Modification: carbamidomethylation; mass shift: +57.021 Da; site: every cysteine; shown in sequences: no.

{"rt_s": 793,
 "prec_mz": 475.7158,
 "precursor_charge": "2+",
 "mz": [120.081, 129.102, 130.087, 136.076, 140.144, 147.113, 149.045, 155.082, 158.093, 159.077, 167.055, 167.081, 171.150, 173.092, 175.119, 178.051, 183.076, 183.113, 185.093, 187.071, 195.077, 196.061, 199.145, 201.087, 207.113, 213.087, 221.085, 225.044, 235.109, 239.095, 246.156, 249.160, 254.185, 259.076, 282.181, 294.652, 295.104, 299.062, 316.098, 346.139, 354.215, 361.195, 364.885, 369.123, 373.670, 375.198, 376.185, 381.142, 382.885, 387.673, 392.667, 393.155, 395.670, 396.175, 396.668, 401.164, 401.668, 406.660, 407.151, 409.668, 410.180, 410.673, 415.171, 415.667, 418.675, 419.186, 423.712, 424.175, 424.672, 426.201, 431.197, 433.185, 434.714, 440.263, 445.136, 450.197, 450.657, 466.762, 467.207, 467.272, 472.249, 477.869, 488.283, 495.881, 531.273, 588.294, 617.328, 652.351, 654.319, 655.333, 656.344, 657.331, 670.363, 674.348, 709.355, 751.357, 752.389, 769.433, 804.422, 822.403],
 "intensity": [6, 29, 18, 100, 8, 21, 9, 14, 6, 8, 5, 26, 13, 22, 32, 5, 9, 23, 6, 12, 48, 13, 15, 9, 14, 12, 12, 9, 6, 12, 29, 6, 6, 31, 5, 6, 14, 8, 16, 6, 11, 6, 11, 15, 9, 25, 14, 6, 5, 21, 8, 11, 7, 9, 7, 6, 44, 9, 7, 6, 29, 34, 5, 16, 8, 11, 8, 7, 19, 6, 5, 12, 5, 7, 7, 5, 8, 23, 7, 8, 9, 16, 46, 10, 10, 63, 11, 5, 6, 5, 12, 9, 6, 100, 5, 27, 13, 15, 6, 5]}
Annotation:
ion	m/z
y1-NH3+	158.09
y1+	175.12
b2-CH4SO+	213.09
y2+	246.16
b2-H2O+	259.08
b3-H2O+	316.10
y3+	375.20
b4-H2O+	445.14
precursor-NH3++	467.21
y4+	488.28
y5+	617.33
y6+	674.35
Possible identities:
1. EM(+15.99)GELEAR: very strong, 98%
PTMs: oxidation on M2 | Elemental formula: C37H63N11O16S | Calculated monoisotopic mass: 949.4175 Da | Matched intensity: 22% | Bonds covered: 6 of 7 | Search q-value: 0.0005 | Neutral mass: 949.417 Da | Residues the ladder does not order: E1-M2

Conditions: Digestion of the proteins employed trypsin. Fragmentation was carried out by HCD, with LTQ Orbitrap Elite as the instrument.